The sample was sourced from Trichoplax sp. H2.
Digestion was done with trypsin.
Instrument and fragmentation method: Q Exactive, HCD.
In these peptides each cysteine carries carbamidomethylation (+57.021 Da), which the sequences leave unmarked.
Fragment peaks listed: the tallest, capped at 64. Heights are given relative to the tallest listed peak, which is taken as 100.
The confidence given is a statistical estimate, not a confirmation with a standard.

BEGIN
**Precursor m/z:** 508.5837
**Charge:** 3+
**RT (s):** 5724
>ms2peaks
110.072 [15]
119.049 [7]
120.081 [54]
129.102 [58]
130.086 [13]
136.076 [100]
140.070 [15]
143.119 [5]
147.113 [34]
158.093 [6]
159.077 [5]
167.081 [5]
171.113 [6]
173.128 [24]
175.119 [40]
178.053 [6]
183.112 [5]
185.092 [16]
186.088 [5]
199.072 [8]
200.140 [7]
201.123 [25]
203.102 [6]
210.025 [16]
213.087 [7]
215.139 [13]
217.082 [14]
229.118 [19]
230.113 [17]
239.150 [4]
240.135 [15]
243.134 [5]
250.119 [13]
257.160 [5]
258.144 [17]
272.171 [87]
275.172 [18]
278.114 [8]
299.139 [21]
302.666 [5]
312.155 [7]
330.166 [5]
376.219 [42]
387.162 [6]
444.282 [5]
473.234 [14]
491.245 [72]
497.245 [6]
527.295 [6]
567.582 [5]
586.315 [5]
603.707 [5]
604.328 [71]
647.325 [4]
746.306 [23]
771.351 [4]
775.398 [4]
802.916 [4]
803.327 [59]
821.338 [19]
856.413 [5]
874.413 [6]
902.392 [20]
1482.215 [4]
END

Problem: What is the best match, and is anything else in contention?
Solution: ETFRDDGVIDTQK
Conf.: 99%
Other candidates: -

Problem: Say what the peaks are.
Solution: {"120.081": "imm F", "129.102": "y1-H2O", "130.086": "y1-NH3", "147.113": "y1", "199.072": "int(DT-H2O)", "201.123": "int(ID-CO)", "203.102": "a2", "213.087": "b2-H2O", "217.082": "int(DT)", "229.118": "int(ID)", "230.113": "int(TQ)", "257.160": "y2-H2O", "258.144": "y2-NH3", "275.172": "y2", "302.666": "y5^2", "312.155": "int(IDT-H2O)", "330.166": "int(IDT)", "376.219": "y3", "387.162": "int(RDD)", "473.234": "y4-H2O", "491.245": "y4", "586.315": "y5-H2O", "604.328": "y5", "647.325": "y11^2", "746.306": "b6-H2O", "803.327": "b7-H2O", "821.338": "b7", "902.392": "b8-H2O"}

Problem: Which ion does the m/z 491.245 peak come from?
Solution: m/z 491.245 is assigned as y4, that is, the last 4 residues (DTQK), charge 1+.